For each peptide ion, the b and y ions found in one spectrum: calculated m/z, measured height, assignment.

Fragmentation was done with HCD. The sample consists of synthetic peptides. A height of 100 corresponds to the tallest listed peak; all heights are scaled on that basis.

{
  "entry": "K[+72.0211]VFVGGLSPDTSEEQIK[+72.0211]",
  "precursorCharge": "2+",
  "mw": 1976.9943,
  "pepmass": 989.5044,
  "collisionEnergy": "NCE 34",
  "masses": [300.192, 447.260, 546.329, 589.319, 718.362, 805.394, 906.441, 1021.468, 1118.521, 1205.553, 1318.637, 1375.659, 1432.680, 1531.749, 1678.817],
  "heights": [100, 89, 9, 10, 10, 10, 34, 9, 70, 58, 15, 25, 96, 24, 14],
  "ion": ["b2", "b3", "b4", "y4", "y5", "y6", "y7", "y8", "y9", "y10", "y11", "y12", "y13", "y14", "y15"]
}

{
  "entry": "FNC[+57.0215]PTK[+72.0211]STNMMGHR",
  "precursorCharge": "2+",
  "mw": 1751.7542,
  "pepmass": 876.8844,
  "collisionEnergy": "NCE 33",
  "masses": [175.119, 262.119, 369.199, 500.240, 666.313, 745.323, 846.371, 933.403, 1133.519, 1234.567, 1331.620],
  "heights": [75, 100, 53, 21, 14, 20, 23, 100, 24, 25, 88],
  "ion": ["y1", "b2", "y3", "y4", "y11++", "y6", "y7", "y8", "y9", "y10", "y11"]
}

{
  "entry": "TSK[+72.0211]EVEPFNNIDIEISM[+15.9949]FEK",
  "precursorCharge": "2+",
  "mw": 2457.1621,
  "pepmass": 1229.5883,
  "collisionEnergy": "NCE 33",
  "masses": [147.113, 389.203, 518.246, 1712.820],
  "heights": [58, 67, 100, 57],
  "ion": ["y1", "b3", "b4", "y14"]
}

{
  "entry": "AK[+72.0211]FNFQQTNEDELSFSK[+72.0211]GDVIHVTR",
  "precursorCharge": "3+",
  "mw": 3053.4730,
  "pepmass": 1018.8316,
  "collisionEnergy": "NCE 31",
  "masses": [175.119, 256.651, 272.160, 276.167, 362.727, 375.235, 419.229, 420.240, 448.751, 512.294, 519.256, 533.272, 548.809, 592.325, 625.378, 640.799, 665.859, 680.340, 709.375, 724.446, 765.917, 808.399, 839.473, 887.952, 896.495, 936.426, 952.473, 1009.495, 1037.505, 1060.019, 1096.611, 1124.048, 1151.548, 1183.643, 1188.077, 1215.558, 1261.612, 1318.633, 1330.711, 1390.164, 1392.167, 1395.618, 1417.743, 1530.828, 1637.744, 1659.870, 1774.897],
  "heights": [17, 2, 100, 29, 9, 24, 21, 9, 2, 44, 4, 16, 10, 14, 11, 2, 5, 11, 18, 15, 3, 4, 11, 4, 37, 3, 1, 10, 1, 16, 11, 15, 1, 34, 5, 1, 9, 12, 16, 3, 34, 2, 14, 4, 2, 1, 4],
  "ion": ["y1", "y4++", "b2", "y2", "y6++", "y3", "b3", "y7++", "y8++", "y4", "b8++", "b4", "y9++", "y10++", "y5", "b10++", "y11++", "b5", "y12++", "y6", "y13++", "b6", "y7", "y15++", "y8", "b15++", "y16++", "y17++", "b8", "y18++", "y9", "y19++", "b9", "y10", "y20++", "b20++", "y21++", "y22++", "y11", "b23++", "y23++", "b11", "y12", "y13", "b13", "y14", "y15"]
}

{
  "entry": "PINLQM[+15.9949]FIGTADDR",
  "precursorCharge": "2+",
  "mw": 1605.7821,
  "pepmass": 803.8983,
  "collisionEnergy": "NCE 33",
  "masses": [175.119, 211.144, 290.146, 325.187, 405.173, 438.271, 476.210, 566.330, 577.258, 634.279, 747.363, 860.433, 894.432, 1041.467, 1169.526, 1282.610, 1396.653],
  "heights": [61, 42, 58, 100, 6, 25, 11, 9, 10, 72, 36, 4, 53, 31, 28, 19, 23],
  "ion": ["y1", "b2", "y2", "b3", "y3", "b4", "y4", "b5", "y5", "y6", "y7", "b7", "y8", "y9", "y10", "y11", "y12"]
}

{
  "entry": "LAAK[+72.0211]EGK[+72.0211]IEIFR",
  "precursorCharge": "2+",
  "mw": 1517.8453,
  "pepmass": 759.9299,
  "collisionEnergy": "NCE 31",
  "masses": [175.119, 185.128, 256.166, 322.187, 435.271, 456.282, 564.314, 632.351, 642.346, 667.869, 677.398, 877.514, 934.536, 1063.578, 1197.672, 1263.694, 1334.731, 1405.769],
  "heights": [78, 97, 20, 15, 22, 6, 42, 16, 9, 6, 30, 9, 100, 93, 1, 38, 30, 1],
  "ion": ["y1", "b2", "b3", "y2", "y3", "b4", "y4", "y9++", "b6", "y10++", "y5", "y6", "y7", "y8", "b10", "y9", "y10", "y11"]
}

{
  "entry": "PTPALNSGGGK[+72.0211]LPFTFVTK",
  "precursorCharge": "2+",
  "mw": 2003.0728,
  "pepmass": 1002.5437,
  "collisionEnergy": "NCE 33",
  "masses": [147.113, 199.108, 248.160, 296.160, 347.229, 367.198, 480.282, 494.297, 595.345, 839.466, 903.493, 952.550, 1165.621, 1266.709, 1323.731, 1410.763, 1524.806, 1637.890],
  "heights": [34, 32, 23, 9, 14, 29, 14, 11, 20, 100, 27, 17, 19, 11, 12, 22, 30, 13],
  "ion": ["y1", "b2", "y2", "b3", "y3", "b4", "b5", "y4", "y5", "y7", "y17++", "y8", "b12", "y11", "y12", "y13", "y14", "y15"]
}

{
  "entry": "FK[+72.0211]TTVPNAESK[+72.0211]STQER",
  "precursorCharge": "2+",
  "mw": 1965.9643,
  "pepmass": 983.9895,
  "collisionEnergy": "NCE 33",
  "masses": [175.119, 348.192, 432.220, 449.239, 550.287, 620.300, 659.815, 820.416, 907.448, 1036.491, 1221.571, 1318.623, 1417.692, 1518.739, 1619.787],
  "heights": [11, 26, 4, 7, 3, 4, 4, 3, 5, 4, 3, 100, 4, 7, 11],
  "ion": ["y1", "b2", "y3", "b3", "b4", "y5", "y11++", "y6", "y7", "y8", "y10", "y11", "y12", "y13", "y14"]
}

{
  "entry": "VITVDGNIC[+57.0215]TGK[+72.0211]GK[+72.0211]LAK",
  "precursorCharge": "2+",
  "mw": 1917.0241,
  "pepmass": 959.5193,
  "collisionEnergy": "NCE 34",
  "masses": [147.113, 213.160, 218.150, 314.207, 331.234, 528.303, 531.350, 588.372, 788.488, 812.451, 845.509, 946.557, 1387.689, 1390.736],
  "heights": [30, 100, 35, 68, 33, 6, 16, 80, 20, 12, 65, 57, 27, 17],
  "ion": ["y1", "b2", "y2", "b3", "y3", "b5", "y4", "y5", "y6", "b8", "y7", "y8", "b13", "y12"]
}

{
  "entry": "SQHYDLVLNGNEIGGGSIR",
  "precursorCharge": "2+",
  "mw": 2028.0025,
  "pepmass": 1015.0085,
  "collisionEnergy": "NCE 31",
  "masses": [175.119, 216.098, 288.203, 353.157, 375.235, 432.257, 489.278, 516.220, 546.299, 564.278, 631.247, 659.383, 744.331, 788.426, 799.384, 843.400, 902.469, 907.463, 927.953, 956.484, 959.490, 1070.526, 1073.533, 1127.548, 1186.617, 1241.591, 1285.686, 1370.634, 1398.770, 1483.718, 1513.797, 1540.739, 1597.760, 1676.860, 1741.814, 1813.919, 1854.898],
  "heights": [27, 6, 4, 83, 4, 5, 10, 34, 57, 1, 49, 15, 78, 6, 3, 70, 13, 83, 1, 33, 34, 12, 77, 2, 100, 4, 55, 4, 26, 4, 28, 1, 1, 25, 1, 2, 2],
  "ion": ["y1", "b2", "y2", "b3", "y3", "y4", "y5", "b4", "y6", "b10++", "b5", "y7", "b6", "y8", "b15++", "b7", "y9", "y17++", "b18++", "b8", "y10", "b9", "y11", "b10", "y12", "b11", "y13", "b12", "y14", "b13", "y15", "b14", "b15", "y16", "b17", "y17", "b18"]
}

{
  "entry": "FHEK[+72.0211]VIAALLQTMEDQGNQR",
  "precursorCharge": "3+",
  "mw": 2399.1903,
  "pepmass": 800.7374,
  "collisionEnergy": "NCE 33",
  "masses": [175.119, 285.135, 303.178, 413.727, 414.177, 417.220, 449.245, 474.242, 484.764, 541.306, 602.300, 614.293, 712.401, 713.362, 717.327, 826.446, 846.370, 897.483, 968.520, 977.411, 1078.458, 1081.604, 1194.688, 1206.517, 1319.601, 1322.747],
  "heights": [14, 13, 9, 7, 8, 6, 23, 27, 22, 6, 47, 15, 3, 31, 42, 25, 51, 35, 100, 45, 68, 57, 14, 31, 11, 2],
  "ion": ["y1", "b2", "y2", "b6++", "b3", "y3", "b7++", "y4", "b8++", "b9++", "y5", "b4", "b12++", "b5", "y6", "b6", "y7", "b7", "b8", "y8", "y9", "b9", "b10", "y10", "y11", "b11"]
}

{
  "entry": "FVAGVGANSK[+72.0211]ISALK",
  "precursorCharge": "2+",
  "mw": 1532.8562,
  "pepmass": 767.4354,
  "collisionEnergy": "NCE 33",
  "masses": [147.113, 247.144, 260.197, 318.181, 331.234, 375.203, 418.266, 531.350, 731.466, 818.498, 932.541, 1003.578, 1060.600, 1159.668, 1216.690, 1287.727],
  "heights": [19, 50, 6, 9, 7, 26, 38, 10, 8, 16, 17, 11, 100, 11, 24, 41],
  "ion": ["y1", "b2", "y2", "b3", "y3", "b4", "y4", "y5", "y6", "y7", "y8", "y9", "y10", "y11", "y12", "y13"]
}